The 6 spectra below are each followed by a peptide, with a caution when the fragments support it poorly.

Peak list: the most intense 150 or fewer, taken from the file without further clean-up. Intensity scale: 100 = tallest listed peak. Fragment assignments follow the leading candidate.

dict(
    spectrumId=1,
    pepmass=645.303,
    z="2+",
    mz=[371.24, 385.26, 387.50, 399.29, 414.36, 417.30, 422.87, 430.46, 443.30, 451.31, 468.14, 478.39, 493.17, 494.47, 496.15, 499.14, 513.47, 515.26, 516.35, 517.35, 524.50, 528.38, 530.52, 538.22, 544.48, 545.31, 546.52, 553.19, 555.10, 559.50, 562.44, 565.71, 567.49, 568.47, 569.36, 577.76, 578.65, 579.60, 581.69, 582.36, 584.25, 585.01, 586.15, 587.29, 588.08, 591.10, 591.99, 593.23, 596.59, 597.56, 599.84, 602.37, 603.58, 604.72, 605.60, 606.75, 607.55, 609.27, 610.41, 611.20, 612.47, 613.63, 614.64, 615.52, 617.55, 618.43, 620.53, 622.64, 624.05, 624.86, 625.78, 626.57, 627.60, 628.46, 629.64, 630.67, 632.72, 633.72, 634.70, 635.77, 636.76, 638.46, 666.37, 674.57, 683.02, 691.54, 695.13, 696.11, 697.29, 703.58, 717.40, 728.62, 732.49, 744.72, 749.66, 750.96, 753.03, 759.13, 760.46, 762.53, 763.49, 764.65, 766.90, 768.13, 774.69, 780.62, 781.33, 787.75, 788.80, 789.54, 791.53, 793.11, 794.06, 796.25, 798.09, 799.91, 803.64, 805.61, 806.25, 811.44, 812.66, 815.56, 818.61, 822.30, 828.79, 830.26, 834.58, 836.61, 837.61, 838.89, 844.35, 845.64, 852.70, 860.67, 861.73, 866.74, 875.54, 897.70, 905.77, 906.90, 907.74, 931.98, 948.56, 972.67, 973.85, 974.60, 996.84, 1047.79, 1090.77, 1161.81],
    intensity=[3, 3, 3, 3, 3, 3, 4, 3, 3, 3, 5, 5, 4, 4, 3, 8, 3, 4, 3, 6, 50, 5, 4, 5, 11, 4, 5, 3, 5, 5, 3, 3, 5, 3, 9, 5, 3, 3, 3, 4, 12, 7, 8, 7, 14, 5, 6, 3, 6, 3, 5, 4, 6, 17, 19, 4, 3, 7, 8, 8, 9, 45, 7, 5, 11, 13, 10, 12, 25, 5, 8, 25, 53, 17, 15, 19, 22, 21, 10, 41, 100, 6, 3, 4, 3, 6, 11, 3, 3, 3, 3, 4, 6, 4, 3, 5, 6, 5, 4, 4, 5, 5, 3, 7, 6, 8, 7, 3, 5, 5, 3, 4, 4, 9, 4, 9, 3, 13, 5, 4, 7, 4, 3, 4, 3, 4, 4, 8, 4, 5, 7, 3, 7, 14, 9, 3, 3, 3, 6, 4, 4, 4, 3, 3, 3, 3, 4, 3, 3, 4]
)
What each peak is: none made
Ranking: not identified

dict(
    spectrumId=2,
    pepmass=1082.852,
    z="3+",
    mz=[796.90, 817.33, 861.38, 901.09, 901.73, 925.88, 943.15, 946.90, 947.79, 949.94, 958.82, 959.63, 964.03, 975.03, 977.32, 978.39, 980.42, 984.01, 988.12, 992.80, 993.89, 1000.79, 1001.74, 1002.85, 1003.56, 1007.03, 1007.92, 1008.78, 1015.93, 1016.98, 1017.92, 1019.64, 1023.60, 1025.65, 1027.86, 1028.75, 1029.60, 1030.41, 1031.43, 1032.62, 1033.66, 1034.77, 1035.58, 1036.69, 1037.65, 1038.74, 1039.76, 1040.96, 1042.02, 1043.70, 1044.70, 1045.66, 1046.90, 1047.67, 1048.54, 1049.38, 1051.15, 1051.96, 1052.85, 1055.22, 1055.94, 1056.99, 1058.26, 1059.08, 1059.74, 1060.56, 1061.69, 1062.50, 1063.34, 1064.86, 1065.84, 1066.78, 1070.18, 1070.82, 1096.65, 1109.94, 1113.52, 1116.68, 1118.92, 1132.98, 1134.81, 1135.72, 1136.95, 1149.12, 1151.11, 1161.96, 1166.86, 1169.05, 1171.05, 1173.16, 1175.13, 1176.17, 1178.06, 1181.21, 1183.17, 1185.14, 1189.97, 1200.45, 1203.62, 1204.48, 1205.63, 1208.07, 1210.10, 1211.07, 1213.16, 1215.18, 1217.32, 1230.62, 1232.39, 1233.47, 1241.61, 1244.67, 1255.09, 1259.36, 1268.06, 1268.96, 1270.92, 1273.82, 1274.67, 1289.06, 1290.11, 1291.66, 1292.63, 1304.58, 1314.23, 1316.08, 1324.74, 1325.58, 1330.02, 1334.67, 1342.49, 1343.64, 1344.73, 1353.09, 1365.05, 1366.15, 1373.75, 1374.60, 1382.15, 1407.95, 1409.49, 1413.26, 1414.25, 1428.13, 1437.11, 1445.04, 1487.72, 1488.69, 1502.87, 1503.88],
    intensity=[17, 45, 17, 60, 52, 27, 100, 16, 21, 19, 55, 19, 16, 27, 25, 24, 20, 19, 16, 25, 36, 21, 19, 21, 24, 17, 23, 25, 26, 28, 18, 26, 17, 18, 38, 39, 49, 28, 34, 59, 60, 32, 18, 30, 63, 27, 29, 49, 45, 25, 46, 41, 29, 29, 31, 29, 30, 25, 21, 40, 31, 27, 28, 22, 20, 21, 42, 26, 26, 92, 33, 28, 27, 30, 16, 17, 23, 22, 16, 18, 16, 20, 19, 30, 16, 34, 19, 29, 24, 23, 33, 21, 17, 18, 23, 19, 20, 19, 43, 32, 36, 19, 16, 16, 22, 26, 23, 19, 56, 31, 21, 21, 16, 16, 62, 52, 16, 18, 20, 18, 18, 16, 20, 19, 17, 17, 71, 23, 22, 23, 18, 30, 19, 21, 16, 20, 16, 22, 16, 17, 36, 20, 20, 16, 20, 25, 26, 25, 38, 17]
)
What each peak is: none made
Ranking: no peptide assigned

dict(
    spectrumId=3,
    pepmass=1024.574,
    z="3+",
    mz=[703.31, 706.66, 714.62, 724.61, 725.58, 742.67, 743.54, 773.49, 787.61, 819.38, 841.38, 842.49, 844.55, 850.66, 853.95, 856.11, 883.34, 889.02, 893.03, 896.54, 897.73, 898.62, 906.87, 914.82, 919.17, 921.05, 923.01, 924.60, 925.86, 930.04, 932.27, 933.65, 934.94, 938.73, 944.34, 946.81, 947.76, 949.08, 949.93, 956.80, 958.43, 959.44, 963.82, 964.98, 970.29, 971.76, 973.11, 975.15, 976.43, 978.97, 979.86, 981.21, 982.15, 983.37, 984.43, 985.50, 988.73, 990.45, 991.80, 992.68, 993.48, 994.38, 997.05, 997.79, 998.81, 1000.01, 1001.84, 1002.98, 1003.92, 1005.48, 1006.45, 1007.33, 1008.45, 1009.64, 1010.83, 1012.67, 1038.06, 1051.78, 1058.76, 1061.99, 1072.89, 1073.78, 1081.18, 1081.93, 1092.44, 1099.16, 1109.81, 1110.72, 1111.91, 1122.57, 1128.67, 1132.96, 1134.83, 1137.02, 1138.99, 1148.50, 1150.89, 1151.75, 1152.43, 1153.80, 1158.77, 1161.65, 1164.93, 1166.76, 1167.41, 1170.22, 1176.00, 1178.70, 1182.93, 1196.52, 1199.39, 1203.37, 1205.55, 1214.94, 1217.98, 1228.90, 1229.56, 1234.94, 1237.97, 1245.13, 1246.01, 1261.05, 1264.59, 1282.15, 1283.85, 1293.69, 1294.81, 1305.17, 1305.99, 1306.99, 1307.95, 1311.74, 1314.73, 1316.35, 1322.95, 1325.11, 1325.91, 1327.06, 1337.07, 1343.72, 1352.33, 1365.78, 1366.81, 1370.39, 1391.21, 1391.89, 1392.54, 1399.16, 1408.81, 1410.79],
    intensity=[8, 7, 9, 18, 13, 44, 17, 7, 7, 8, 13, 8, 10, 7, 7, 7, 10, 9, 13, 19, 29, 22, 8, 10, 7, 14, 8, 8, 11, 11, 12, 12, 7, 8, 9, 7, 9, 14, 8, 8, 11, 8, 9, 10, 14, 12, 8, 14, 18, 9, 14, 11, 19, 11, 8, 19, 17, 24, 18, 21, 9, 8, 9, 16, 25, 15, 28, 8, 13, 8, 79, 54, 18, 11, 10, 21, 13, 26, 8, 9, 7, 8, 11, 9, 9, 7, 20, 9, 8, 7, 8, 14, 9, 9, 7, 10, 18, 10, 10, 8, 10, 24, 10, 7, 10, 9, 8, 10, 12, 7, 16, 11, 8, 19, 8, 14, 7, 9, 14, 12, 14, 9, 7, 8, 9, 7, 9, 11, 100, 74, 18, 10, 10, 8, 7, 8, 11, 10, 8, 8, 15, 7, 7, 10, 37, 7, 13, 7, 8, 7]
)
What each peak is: none made
Ranking: unassigned

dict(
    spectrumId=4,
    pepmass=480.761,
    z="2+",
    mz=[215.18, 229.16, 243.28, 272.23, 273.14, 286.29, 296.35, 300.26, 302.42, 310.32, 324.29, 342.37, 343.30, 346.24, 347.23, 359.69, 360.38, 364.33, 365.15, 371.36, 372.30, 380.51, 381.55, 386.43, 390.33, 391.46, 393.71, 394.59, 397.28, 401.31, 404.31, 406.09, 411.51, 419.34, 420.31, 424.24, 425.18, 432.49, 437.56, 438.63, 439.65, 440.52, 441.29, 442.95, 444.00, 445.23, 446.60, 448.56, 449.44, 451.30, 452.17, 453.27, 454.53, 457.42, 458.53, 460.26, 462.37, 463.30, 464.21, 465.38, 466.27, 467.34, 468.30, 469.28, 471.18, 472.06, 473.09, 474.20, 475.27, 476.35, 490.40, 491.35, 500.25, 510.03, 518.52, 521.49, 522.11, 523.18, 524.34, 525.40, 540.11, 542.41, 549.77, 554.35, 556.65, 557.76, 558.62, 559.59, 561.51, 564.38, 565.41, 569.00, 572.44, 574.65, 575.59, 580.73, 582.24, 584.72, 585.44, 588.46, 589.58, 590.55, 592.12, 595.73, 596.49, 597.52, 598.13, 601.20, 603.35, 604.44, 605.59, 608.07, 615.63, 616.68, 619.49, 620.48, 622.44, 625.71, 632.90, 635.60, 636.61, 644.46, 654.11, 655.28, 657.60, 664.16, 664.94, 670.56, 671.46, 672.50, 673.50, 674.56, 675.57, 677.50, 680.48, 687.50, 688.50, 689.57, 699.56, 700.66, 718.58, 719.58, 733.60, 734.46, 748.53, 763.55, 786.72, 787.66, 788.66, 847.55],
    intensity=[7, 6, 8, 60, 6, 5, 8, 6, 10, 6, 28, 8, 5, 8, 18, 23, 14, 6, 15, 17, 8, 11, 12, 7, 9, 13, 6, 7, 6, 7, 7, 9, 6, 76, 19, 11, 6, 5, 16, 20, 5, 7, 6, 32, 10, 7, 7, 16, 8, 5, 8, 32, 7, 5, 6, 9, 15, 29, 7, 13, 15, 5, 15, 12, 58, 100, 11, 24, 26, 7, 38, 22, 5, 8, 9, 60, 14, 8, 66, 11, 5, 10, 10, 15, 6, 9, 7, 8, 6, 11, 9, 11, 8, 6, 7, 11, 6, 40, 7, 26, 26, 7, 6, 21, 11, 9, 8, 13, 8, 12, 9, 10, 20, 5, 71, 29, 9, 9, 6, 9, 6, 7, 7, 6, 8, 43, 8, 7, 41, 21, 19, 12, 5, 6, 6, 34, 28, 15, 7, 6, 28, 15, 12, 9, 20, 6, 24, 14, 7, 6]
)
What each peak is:
| m/z | ion |
|---|---|
| 243.28 | b2 |
| 272.23 | y2 |
| 324.29 | b3-H2O |
| 342.37 | b3 |
| 419.34 | y3 |
| 420.31 | y3 isotope |
| 453.27 | b4-H2O |
| 472.06 | precursor-H2O++ |
| 490.40 | y4 |
| 524.34 | b5-H2O |
| 525.40 | b5-H2O isotope |
| 542.41 | b5 |
| 619.49 | y5 |
| 620.48 | y5 isotope |
| 671.46 | b6-H2O |
| 672.50 | b6-H2O isotope |
| 718.58 | y6 |
| 719.58 | y6 isotope |
Ranking:
#1 ELVEAFPR (prob. 90%)
Modified residues: none; Bonds covered: 5 of 7; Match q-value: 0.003

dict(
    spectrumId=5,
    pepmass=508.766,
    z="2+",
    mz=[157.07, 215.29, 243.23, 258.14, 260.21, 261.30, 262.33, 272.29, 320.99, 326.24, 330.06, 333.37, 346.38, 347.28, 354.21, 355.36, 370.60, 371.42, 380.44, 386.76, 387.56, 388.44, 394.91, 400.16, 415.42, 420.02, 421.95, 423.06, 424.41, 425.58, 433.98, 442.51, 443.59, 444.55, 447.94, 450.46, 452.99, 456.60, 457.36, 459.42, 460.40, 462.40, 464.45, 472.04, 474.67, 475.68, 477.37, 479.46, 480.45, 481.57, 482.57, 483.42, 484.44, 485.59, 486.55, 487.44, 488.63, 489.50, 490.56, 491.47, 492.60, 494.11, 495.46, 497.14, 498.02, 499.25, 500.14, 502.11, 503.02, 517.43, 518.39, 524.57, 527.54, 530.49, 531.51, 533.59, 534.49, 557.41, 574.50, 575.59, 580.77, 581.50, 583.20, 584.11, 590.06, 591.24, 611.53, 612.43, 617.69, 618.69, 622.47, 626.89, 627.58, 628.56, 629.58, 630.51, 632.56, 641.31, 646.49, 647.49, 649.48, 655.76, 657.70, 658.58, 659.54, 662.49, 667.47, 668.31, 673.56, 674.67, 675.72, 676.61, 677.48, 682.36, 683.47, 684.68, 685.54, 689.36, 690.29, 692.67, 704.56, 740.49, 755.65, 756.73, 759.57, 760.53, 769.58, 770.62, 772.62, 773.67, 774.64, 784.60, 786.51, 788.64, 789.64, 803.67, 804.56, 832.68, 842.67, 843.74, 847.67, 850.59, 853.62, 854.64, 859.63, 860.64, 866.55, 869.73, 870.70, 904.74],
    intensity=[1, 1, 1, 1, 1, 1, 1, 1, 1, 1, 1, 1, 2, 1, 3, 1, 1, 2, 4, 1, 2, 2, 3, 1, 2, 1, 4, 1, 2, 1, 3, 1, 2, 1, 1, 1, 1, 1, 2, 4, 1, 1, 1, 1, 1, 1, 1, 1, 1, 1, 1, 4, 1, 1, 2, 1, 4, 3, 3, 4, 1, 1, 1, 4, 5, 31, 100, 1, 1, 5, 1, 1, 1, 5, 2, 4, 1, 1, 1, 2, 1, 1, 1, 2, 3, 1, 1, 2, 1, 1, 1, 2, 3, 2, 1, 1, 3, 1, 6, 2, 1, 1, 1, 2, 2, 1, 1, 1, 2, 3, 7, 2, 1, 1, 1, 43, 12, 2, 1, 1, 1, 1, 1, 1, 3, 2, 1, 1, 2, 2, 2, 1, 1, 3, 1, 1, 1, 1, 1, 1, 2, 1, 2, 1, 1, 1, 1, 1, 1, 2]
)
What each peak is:
| m/z | ion |
|---|---|
| 354.21 | b3-NH3 |
| 355.36 | b3-NH3 isotope |
| 380.44 | y6++ |
| 388.44 | y3 |
| 483.42 | b4-NH3 |
| 484.44 | b4-NH3 isotope |
| 500.14 | precursor-H2O++ |
| 517.43 | y4 |
| 518.39 | y4 isotope |
| 646.49 | y5 |
| 647.49 | y5 isotope |
| 759.57 | y6 |
| 760.53 | y6 isotope |
| 853.62 | b7-NH3 |
| 854.64 | b7-NH3 isotope |
Ranking:
#1 QEIEEQLK (prob. 60%)

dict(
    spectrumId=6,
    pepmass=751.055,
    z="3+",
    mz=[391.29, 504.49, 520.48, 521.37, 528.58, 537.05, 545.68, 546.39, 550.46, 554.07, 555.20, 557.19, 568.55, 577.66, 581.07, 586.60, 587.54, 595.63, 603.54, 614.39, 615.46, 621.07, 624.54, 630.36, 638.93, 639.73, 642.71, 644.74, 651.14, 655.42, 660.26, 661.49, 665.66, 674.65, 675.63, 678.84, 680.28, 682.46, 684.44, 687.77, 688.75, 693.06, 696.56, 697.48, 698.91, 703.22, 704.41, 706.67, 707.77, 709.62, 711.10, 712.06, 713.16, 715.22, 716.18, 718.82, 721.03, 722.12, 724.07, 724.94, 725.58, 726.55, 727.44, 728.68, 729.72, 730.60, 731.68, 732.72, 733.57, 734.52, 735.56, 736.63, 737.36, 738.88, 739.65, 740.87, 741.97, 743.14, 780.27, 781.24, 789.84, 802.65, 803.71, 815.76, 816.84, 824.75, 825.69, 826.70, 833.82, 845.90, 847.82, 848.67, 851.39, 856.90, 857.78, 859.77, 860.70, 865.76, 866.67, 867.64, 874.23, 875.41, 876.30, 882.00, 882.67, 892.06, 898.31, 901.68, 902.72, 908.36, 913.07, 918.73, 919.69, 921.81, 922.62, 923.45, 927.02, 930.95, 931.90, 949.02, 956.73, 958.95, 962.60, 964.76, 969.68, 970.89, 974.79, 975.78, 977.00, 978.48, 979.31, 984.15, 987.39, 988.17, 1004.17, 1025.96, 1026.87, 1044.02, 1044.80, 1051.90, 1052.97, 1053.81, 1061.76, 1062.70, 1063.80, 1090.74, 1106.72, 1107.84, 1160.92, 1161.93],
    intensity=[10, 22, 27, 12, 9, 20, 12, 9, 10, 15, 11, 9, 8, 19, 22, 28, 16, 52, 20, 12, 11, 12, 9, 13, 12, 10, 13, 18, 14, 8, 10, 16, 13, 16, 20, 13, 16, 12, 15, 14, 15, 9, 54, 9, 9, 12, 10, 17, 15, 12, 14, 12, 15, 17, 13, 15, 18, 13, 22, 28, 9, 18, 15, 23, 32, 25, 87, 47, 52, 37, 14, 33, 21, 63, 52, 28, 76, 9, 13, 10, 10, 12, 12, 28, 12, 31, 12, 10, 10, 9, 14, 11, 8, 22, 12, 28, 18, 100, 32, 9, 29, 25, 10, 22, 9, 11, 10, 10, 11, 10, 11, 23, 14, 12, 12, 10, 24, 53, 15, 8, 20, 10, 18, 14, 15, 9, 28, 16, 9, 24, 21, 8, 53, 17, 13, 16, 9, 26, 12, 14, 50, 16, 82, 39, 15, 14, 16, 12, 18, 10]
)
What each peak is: none made
Ranking: no confident match

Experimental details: The sample is from Selaginella moellendorffii. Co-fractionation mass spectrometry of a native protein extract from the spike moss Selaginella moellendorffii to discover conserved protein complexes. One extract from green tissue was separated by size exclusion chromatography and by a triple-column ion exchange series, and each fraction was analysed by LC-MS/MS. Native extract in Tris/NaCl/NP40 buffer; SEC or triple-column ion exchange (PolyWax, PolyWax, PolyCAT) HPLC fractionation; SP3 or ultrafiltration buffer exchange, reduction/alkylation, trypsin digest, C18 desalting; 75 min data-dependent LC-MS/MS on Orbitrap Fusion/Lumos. Proteolytic enzyme: trypsin. Acquisition instrument: Orbitrap Fusion Lumos. Fragment masses are of low resolution, good to about 0.5 m/z.